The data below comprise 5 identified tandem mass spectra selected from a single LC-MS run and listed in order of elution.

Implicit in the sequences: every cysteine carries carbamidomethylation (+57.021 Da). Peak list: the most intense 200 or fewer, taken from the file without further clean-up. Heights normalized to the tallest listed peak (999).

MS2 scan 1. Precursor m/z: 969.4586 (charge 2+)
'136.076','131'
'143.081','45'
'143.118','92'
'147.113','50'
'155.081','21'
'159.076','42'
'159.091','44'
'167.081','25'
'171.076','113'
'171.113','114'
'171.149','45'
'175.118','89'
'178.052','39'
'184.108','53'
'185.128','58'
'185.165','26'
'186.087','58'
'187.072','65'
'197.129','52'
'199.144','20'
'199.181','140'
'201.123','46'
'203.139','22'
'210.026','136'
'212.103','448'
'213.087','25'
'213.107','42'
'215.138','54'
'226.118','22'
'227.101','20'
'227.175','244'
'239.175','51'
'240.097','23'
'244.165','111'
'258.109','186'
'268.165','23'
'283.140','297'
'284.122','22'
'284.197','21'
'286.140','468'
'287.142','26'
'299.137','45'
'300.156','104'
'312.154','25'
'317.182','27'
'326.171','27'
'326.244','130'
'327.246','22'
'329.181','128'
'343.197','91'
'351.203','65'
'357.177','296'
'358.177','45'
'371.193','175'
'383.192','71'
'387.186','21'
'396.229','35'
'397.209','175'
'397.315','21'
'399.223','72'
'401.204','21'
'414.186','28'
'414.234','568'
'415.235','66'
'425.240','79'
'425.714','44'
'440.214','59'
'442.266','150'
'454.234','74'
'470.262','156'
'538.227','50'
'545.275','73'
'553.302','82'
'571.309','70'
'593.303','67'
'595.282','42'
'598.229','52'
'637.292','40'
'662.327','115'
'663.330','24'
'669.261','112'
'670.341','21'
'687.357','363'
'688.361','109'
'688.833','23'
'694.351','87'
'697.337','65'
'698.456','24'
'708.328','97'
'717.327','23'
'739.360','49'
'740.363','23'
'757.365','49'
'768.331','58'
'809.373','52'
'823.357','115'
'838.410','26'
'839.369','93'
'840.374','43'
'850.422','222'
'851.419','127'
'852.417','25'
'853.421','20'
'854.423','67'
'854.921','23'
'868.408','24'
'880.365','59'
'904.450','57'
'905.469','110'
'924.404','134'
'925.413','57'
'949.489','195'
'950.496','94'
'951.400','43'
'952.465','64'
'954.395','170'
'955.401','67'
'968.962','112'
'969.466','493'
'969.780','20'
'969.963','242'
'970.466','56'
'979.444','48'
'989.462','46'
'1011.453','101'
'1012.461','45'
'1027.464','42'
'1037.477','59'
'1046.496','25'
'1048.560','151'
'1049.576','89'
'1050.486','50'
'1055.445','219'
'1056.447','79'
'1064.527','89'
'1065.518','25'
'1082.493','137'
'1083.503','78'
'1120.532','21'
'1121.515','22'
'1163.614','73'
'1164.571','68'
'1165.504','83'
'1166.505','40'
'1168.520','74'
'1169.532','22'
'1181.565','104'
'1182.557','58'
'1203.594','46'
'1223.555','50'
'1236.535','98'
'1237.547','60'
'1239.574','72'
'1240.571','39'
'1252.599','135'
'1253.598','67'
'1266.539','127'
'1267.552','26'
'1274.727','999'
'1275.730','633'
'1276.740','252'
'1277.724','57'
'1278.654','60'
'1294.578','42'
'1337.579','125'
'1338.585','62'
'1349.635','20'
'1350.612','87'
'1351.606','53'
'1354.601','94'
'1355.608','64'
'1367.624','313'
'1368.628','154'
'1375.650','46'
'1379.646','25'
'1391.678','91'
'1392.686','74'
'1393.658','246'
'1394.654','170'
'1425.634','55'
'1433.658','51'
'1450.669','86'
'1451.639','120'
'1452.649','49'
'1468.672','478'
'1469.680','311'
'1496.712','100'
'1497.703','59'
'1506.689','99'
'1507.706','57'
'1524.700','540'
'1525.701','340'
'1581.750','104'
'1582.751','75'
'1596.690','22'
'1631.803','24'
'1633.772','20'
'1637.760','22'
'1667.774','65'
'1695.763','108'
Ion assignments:
- 203.139: y2 +AL
- 317.182: y3 +N
- 414.234: y4 +P
- 545.275: y5 +M
- 1011.453: y9
- 1082.493: y10 +A
- 1181.565: y11 +V
- 1252.599: y12 +A
- 1367.624: y13 +N(deam)
- 1468.672: y14 +T
- 1581.750: y15 +L
- 171.113: b2 +VA
- 286.140: b3 +D
- 357.177: b4 +A
- 470.262: b5 +L
- 571.309: b6 +T
- 757.365: b8 +N(deam)A
- 1064.527: b11 +VAH
- 1163.614: b12 +V
- 1393.658: b14 +DD
- 697.337: b14^2
- 1524.700: b15 +M
- 868.408: b17^2 +PN
- 185.128: y2-18
- 300.156: y3-17
- 397.209: y4-17
- 1450.669: y14-18
- 1451.639: y14-17
- 553.302: b6-18
- 739.360: b8-18
- 1375.650: b14-18
- 1506.689: b15-18
- 143.118: a2
- 329.181: a4
- 442.266: a5
- 1496.712: a15
- 969.466: p^2
- 258.109: int(ADA)
- 283.140: int(PNA)
- 371.193: int(ADAL)
- 387.186: int(TN(deam)AV)
- 401.204: int(DALT)
- 287.142: b3 M+1
- 358.177: b4 M+1
- 415.235: y4 M+1
- 740.363: b8-18 M+1
- 969.963: p^2 M+1
- 970.466: p^2 M+2
- 1012.461: y9 M+1
- 1083.503: y10 M+1
- 1253.598: y12 M+1
- 1368.628: y13 M+1
- 1394.654: b14 M+1
- 1452.649: y14-17 M+1
- 1469.680: y14 M+1
- 1497.703: a15 M+1
- 1525.701: b15 M+1
- 1582.751: y15 M+1
Possible peptides: {"VADALTN(deam)AVAHVDDMPNAL": 0.90}
Mods: deamidation on N7; Intensity explained: 43%

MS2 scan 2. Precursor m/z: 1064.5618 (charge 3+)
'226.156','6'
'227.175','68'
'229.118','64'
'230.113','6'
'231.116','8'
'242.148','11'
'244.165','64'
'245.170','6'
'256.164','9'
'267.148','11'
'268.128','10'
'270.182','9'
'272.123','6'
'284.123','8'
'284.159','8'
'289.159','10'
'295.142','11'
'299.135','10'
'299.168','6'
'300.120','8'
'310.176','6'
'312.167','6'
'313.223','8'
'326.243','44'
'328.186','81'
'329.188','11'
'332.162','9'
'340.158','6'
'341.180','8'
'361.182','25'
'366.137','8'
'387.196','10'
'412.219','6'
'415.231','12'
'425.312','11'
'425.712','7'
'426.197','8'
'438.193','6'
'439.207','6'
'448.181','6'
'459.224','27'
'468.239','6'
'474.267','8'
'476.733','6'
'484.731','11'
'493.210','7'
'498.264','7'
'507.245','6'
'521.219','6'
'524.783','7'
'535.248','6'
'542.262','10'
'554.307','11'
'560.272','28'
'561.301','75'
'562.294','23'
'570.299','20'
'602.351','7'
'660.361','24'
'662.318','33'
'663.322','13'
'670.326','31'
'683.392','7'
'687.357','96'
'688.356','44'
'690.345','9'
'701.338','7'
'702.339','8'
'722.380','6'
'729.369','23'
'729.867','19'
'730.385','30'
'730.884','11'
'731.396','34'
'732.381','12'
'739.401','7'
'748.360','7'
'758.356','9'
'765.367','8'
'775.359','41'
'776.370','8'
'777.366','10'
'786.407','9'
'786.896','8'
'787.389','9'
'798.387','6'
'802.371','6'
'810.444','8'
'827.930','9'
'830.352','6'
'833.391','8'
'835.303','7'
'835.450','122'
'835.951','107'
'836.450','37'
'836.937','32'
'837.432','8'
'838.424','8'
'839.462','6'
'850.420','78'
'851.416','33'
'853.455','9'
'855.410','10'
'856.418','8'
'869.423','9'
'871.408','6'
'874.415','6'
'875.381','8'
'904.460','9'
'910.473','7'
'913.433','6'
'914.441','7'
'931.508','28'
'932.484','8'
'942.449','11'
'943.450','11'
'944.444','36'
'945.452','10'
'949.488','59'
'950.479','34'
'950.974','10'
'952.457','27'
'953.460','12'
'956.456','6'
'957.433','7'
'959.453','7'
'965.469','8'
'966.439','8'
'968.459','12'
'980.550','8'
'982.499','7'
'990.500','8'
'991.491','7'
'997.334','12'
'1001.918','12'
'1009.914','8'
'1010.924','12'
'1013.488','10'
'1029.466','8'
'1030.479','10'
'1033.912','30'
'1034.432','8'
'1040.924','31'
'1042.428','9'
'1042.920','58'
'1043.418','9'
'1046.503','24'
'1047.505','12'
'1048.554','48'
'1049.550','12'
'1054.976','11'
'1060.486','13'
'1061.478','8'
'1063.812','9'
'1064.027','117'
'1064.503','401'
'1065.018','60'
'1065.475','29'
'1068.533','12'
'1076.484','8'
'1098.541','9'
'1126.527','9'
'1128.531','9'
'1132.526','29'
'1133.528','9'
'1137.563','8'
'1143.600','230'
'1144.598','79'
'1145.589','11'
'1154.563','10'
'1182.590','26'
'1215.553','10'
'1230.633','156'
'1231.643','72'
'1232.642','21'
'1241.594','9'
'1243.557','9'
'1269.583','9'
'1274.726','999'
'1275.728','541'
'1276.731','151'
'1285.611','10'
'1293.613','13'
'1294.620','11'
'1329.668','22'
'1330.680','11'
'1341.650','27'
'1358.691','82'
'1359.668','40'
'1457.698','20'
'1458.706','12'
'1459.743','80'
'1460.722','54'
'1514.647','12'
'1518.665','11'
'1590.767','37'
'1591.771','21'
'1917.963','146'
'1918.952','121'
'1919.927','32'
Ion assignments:
- 361.182: y3 +GER
- 474.267: y4 +L
- 561.301: y5 +S
- 660.361: y6 +V
- 731.396: y7 +A
- 931.508: y9 +SL
- 1143.600: y11 +PD
- 1230.633: y12 +S
- 1358.691: y13 +Q
- 1459.743: y14 +T
- 730.385: y14^2
- 1590.767: y15 +M
- 1917.963: y18 +DIV
- 1274.726: b12
- 1341.650: y13-17
- 786.896: y15-18^2
- 787.389: y15-17^2
- 950.479: y18-18^2
- 227.175: int(LL)
- 229.118: int(DI)
- 230.113: int(TQ)
- 231.116: int(VM)
- 300.120: int(SPD)
- 328.186: int(DIV)
- 332.162: int(VMT)
- 459.224: int(DIVM)
- 329.188: int(DIV) M+1
- 730.884: y14^2 M+1
- 950.974: y18-18^2 M+1
- 1144.598: y11 M+1
- 1231.643: y12 M+1
- 1232.642: y12 M+2
- 1275.728: b12 M+1
- 1276.731: b12 M+2
- 1591.771: y15 M+1
- 1918.952: y18 M+1
Possible peptides: {"ISLLLWISGAYGDIVMTQSPDSLAVSLGER": 0.90}
Mods: none; Intensity explained: 52%

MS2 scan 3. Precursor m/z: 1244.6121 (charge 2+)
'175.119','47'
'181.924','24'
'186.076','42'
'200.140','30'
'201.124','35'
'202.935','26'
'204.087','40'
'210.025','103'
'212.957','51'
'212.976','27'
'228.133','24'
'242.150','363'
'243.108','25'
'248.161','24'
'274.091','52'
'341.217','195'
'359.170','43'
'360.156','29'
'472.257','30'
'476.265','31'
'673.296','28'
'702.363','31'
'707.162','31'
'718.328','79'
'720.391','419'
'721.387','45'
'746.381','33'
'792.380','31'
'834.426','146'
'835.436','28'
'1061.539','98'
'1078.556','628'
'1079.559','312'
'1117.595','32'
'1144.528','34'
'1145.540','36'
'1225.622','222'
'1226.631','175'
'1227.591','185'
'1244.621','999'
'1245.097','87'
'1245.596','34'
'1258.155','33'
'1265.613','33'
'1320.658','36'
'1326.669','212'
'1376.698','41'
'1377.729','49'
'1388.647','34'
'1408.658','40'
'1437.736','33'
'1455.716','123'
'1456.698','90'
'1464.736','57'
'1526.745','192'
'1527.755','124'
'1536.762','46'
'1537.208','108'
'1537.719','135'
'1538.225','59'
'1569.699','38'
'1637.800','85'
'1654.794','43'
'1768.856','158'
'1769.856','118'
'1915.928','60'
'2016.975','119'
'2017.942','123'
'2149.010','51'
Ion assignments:
- 248.161: y2 +TK
- 476.265: y4 +DL
- 720.391: y6 +PF
- 1078.556: y9 +PFN
- 1225.622: y10 +F
- 1326.669: y11 +T
- 1455.716: y12 +E
- 1526.745: y13 +A
- 1915.928: y16 +FNQ
- 2016.975: y17 +T
- 242.150: b2 +IQ
- 341.217: b3 +V
- 472.257: b4 +M
- 834.426: b7 +TFN
- 1654.794: b14
- 1768.856: b15 +N
- 1061.539: y9-17
- 1637.800: y14-17
- 702.363: b6-18
- 1145.540: b10-17
- 1244.621: p^2
- 200.140: int(QV-28)
- 228.133: int(QV)
- 243.108: int(NQ)
- 359.170: int(PFN)
- 360.156: int(PFD)
- 835.436: b7 M+1
- 1079.559: y9 M+1
- 1226.631: y10 M+1
- 1527.755: y13 M+1
- 1769.856: b15 M+1
Possible peptides: {"IQVMTFNQAETFPFNPFDLTK": 0.99}
Mods: none; Intensity explained: 71%

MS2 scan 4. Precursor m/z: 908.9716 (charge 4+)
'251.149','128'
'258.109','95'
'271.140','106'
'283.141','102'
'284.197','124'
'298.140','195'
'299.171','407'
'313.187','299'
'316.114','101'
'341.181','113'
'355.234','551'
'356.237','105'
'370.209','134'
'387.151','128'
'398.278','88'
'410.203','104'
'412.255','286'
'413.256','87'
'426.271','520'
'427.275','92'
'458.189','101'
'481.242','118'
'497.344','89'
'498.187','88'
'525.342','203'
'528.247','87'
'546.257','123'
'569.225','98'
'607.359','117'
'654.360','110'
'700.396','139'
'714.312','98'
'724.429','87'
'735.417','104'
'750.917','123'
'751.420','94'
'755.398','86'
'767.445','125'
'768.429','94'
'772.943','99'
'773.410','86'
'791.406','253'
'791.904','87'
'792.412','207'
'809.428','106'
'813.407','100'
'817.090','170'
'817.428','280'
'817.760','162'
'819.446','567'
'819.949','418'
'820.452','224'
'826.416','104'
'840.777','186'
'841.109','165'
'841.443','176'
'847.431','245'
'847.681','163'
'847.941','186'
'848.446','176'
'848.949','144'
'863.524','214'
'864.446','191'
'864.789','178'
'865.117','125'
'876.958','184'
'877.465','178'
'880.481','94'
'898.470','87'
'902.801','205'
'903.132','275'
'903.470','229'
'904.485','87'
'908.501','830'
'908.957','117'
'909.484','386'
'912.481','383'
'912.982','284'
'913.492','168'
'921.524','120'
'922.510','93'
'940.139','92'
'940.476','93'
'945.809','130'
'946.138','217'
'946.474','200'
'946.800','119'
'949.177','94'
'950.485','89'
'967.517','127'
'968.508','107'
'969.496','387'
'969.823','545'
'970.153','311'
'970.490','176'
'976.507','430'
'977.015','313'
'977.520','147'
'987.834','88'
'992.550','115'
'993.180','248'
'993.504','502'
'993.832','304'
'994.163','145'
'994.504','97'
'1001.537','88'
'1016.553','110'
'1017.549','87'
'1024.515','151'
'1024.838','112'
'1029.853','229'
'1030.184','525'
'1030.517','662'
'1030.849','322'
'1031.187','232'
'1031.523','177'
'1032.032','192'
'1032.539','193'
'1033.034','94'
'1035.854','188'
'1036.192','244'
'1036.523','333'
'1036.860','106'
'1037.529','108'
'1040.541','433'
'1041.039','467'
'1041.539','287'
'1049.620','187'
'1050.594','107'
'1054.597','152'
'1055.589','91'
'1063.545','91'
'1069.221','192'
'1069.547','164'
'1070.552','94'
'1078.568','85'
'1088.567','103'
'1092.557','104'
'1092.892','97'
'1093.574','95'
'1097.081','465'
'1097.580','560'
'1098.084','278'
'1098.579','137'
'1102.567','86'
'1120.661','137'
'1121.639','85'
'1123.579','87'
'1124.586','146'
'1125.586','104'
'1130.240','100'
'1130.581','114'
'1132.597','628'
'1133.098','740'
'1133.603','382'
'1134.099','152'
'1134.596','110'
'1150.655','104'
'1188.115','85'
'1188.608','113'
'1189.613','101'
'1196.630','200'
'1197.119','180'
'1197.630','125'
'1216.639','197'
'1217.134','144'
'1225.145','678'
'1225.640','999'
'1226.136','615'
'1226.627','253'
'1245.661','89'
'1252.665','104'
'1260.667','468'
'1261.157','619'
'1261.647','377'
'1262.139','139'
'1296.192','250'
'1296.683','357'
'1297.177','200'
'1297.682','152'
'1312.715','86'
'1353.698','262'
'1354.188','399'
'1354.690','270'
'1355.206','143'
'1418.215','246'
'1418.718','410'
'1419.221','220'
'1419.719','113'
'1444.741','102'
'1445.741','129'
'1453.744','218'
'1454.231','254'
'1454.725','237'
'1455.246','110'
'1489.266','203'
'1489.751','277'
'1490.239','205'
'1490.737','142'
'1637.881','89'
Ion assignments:
- 1252.665: y11
- 1097.081: y19^2
- 1225.145: y21^2 +KK
- 817.090: y21^3
- 1260.667: y22^2 +A
- 840.777: y22^3
- 1296.192: y23^2 +A
- 864.446: y23^3
- 1353.698: y24^2 +D
- 902.801: y24^3
- 1453.744: y26^2 +EA
- 969.496: y26^3
- 1489.266: y27^2 +A
- 993.180: y27^3
- 1069.221: y29^3 +VE
- 1088.567: y19-17^2
- 1216.639: y21-17^2
- 1444.741: y26-18^2
- 410.203: b4-18
- 908.957: p^4
- 258.109: int(ADA)
- 316.114: int(EAD)
- 387.151: int(AEAD)
- 817.428: y21^3 M+1
- 817.760: y21^3 M+2
- 841.109: y22^3 M+1
- 841.443: y22^3 M+2
- 903.132: y24^3 M+1
- 903.470: y24^3 M+2
- 969.823: y26^3 M+1
- 970.153: y26^3 M+2
- 970.490: y26^3 M+3
- 1069.547: y29^3 M+1
- 1097.580: y19^2 M+1
- 1098.084: y19^2 M+2
- 1098.579: y19^2 M+3
- 1217.134: y21-17^2 M+1
- 1225.640: y21^2 M+1
- 1226.136: y21^2 M+2
- 1296.683: y23^2 M+1
- 1297.177: y23^2 M+2
- 1297.682: y23^2 M+3
Possible peptides: {"(ac)-NLSAVEAEADAAKKEALELKEQADKLAESYKDL": 0.90}
Mods: acetylation on the N-terminus; Intensity explained: 27%

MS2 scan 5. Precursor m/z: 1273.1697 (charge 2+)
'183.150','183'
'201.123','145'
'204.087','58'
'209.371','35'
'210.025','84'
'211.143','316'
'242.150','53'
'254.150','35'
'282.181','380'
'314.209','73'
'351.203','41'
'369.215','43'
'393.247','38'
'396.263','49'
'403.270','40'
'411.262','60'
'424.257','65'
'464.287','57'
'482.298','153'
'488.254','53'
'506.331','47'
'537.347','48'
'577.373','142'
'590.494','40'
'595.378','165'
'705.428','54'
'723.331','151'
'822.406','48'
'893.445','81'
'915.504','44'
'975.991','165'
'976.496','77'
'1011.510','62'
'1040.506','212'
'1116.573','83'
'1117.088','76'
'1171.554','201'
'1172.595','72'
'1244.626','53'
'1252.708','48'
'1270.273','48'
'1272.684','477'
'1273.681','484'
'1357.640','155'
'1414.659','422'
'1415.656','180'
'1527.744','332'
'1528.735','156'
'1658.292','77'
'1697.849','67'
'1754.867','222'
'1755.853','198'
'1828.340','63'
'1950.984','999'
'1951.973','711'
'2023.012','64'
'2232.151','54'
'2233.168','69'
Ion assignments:
- 351.203: y3 +GFK
- 723.331: y6 +EQD
- 822.406: y7 +V
- 893.445: y8 +A
- 1040.506: y9 +F
- 1171.554: y10 +M
- 1357.640: y11 +W
- 1414.659: y12 +G
- 1527.744: y13 +I
- 1697.849: y15 +GI
- 1754.867: y16 +G
- 1950.984: y18 +PV
- 975.991: y18^2
- 1011.510: y19^2 +A
- 2232.151: y21 +PL
- 1116.573: y21^2
- 201.123: b2 +SL
- 314.209: b3 +L
- 411.262: b4 +P
- 595.378: b6 +LA
- 393.247: b4-18
- 506.331: b5-18
- 577.373: b6-18
- 183.150: int(LP-28)
- 211.143: int(LP)
- 254.150: int(PVG)
- 282.181: int(PLA)
- 424.257: int(PVGGI)
- 976.496: y18^2 M+1
- 1415.656: y12 M+1
- 1528.735: y13 M+1
- 1951.973: y18 M+1
- 2233.168: y21 M+1
Possible peptides: {"SLLPLAPVGGIIGWMFAVEQDGFK": 0.90}
Mods: none; Intensity explained: 71%

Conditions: The specimen is from Homo sapiens. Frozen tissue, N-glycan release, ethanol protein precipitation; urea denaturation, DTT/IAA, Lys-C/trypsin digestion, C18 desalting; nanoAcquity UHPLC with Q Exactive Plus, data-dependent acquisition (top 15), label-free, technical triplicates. Sample details: material: lung tissue; clinical group: adjacent non-malignant lung tissue; method: nanoLC-MS/MS, Q Exactive Plus, data-dependent, label-free. Fragmentation was carried out by HCD.